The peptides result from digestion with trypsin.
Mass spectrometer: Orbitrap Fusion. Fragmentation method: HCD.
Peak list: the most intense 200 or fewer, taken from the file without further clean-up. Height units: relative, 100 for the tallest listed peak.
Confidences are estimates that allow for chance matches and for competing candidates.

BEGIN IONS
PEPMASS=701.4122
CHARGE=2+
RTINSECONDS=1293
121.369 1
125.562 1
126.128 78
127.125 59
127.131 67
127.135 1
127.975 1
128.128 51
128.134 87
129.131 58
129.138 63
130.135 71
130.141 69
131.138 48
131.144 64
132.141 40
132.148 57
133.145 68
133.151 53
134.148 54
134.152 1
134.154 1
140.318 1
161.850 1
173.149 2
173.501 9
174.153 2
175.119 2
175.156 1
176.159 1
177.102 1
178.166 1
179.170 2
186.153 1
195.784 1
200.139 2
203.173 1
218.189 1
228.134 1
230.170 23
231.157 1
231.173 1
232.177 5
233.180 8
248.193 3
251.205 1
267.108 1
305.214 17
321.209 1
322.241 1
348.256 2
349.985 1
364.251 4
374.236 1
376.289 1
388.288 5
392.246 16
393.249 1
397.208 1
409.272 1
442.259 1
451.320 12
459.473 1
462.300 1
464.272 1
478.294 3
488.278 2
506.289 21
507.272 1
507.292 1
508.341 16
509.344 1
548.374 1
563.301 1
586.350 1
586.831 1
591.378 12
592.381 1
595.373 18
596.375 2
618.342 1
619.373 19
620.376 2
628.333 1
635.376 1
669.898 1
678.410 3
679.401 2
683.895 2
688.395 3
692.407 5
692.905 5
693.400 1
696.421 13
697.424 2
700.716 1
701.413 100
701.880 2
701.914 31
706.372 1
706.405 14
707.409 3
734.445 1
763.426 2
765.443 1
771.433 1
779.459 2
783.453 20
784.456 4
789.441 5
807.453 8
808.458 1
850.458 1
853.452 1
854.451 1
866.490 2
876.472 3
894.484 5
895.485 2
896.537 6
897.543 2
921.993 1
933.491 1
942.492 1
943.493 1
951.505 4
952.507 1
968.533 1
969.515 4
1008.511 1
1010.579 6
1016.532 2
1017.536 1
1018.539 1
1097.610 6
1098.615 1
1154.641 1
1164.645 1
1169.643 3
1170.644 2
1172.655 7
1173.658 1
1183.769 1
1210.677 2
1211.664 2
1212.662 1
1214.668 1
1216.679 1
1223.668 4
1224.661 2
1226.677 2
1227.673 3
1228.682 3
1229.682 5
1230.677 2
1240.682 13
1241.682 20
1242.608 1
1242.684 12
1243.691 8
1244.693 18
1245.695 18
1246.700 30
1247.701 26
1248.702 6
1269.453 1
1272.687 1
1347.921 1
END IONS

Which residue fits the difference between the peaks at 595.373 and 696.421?
Gap: 101.048 | Match: threonine (T) | Residue mass: 101.048

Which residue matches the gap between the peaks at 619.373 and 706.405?
Observed 87.032, residue mass 87.032, matched to serine (S).

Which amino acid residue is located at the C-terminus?
That is lysine (K).

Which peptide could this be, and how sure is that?
(+304.21)-SNLSTSGK(+304.21) (confidence 99%)

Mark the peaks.
126.128	reporter ion
127.125	reporter ion
127.131	reporter ion
127.135	reporter ion
128.128	reporter ion
128.134	reporter ion
129.131	reporter ion
129.138	reporter ion
130.135	reporter ion
130.141	reporter ion
131.138	reporter ion
131.144	reporter ion
132.141	reporter ion
132.148	reporter ion
133.145	reporter ion
133.151	reporter ion
134.148	reporter ion
134.152	reporter ion
134.154	reporter ion
200.139	int. NL-CO
228.134	int. NL
305.214	whole tag
364.251	a1
392.246	b1
393.249	b1 isotope
451.320	y1
478.294	a2
488.278	b2-H2O
506.289	b2
507.292	b2 isotope
508.341	y2
509.344	y2 isotope
591.378	a3
592.381	a3 isotope
595.373	y3
596.375	y3 isotope
619.373	b3
620.376	b3 isotope
678.410	y4-H2O
679.401	y4-NH3
688.395	b4-H2O
692.407	p-H2O++
692.905	p-NH3++
696.421	y4
697.424	y4 isotope
701.413	p++
701.914	p++ isotope
706.405	b4
707.409	b4 isotope
765.443	y5-H2O
779.459	a5
783.453	y5
784.456	y5 isotope
789.441	b5-H2O
807.453	b5
808.458	b5 isotope
866.490	a6
876.472	b6-H2O
894.484	b6
895.485	b6 isotope
896.537	y6
897.543	y6 isotope
933.491	b7-H2O
951.505	b7
952.507	b7 isotope
1010.579	y7

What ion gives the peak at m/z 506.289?
The ion at m/z 506.289 is b2, corresponding to the first 2 residues (SN), charge 1+.

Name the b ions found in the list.
b1, b2, b3, b4, b5, b6 and b7.

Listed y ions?
y1, y2, y3, y4, y5, y6 and y7.

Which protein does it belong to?
CCR4-NOT transcription complex, subunit 2 (Cnot2, A0A8I5Y9U2), residues 313 to 320 (other genes whose proteins hold it: 1).